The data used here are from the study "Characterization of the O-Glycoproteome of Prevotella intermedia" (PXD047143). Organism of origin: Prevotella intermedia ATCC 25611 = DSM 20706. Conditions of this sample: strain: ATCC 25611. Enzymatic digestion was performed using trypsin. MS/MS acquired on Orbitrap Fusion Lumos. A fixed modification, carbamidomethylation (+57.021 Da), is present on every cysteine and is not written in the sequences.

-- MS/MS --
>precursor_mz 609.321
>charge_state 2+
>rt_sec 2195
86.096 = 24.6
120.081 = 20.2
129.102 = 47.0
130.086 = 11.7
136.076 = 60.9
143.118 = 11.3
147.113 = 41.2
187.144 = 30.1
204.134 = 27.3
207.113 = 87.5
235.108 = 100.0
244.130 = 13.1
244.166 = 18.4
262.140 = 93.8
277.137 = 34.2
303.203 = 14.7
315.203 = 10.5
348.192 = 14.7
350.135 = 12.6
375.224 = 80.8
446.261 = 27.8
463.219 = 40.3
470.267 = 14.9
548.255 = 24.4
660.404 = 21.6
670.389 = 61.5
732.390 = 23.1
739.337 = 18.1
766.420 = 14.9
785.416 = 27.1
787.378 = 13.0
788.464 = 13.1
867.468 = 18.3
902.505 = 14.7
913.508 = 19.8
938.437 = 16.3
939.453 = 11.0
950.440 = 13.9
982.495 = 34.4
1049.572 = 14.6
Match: [Delta:H(2)C(2)]-FMKDPAAQVGK, 0.85 or anything else, 0.15
Matched intensity: 29%
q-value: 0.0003
Measured neutral mass: 1216.627 Da
Peak identities: y1 +K 147.113, y2 +G 204.134, y3 +V 303.203, y7 670.389, y8 +D 785.416, y9 +K 913.508, b4 548.255, b7 +PAA 787.378, y1-H2O 129.102, y1-NH3 130.086, a2 277.137, imm(F) 120.081